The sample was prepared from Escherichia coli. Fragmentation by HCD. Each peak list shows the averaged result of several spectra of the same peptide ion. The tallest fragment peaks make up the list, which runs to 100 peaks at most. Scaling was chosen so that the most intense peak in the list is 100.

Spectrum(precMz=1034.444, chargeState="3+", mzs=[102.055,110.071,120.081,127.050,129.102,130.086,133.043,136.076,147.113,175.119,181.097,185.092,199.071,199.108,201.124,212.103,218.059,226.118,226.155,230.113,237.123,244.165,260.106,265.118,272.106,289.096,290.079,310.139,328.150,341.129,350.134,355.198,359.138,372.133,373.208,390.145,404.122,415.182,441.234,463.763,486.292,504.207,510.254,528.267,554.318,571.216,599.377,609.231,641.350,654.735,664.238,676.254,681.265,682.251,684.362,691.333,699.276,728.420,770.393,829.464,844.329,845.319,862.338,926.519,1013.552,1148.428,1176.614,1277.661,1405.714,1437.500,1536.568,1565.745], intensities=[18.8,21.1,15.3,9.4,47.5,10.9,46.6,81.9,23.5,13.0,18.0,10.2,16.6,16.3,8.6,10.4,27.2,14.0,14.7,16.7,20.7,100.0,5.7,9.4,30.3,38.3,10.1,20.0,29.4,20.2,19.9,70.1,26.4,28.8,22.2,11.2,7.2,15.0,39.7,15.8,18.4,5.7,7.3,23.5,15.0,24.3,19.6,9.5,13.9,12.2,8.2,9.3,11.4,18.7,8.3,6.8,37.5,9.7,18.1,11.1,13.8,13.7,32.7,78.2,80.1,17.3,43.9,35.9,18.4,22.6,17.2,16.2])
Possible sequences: {"C[Pyro-carbamidomethyl]KSPDQYGDNC[Carbamidomethyl]EVC[Carbamidomethyl]GATYSPTELIEPK": "firm"}
Modified residues: cyclised carbamidomethylation on C1, carbamidomethylation on C11 and carbamidomethylation on C14 | Monoisotopic mass: 3100.3100 Da | Bonds covered: 21 of 26
What each peak is:
- 102.055: imm(E)
- 129.102: y1-H2O
- 130.086: y1-NH3
- 133.043: imm(C(cam))
- 136.076: imm(Y)
- 147.113: y1
- 181.097: int(PT-H2O)
- 185.092: int(SP)
- 199.108: int(PT)
- 212.103: int(GAT-H2O)
- 218.059: int(C[Carbamidomethyl]G)
- 226.155: y2-H2O
- 230.113: int(GAT)
- 237.123: int(TY-CO)
- 244.165: y2
- 260.106: int(VC[Carbamidomethyl])
- 265.118: int(TY)
- 272.106: b2
- 289.096: int(C[Carbamidomethyl]GA)
- 290.079: int(C[Carbamidomethyl]E)
- 310.139: int(PTE-H2O)
- 328.150: int(PTE)
- 341.129: b3-H2O
- 355.198: y3-H2O
- 359.138: b3
- 373.208: y3
- 390.145: int(C[Carbamidomethyl]GAT)
- 404.122: int(NC[Carbamidomethyl]E)
- 415.182: int(SPTE)
- 441.234: int(PTEL)
- 463.763: y8++
- 486.292: y4
- 504.207: int(PDQY)
- 554.318: int(PTELI)
- 571.216: b5
- 599.377: y5
- 654.735: b11++
- 676.254: int(PDQYGD)
- 681.265: b6-H2O
- 682.251: b6-NH3
- 699.276: b6
- 728.420: y6
- 829.464: y7
- 844.329: b7-H2O
- 845.319: b7-NH3
- 862.338: b7
- 926.519: y8
- 1013.552: y9
- 1148.428: b10
- 1176.614: y10
- 1277.661: y11
- 1405.714: y13
- 1437.500: b12
- 1536.568: b13
- 1565.745: y14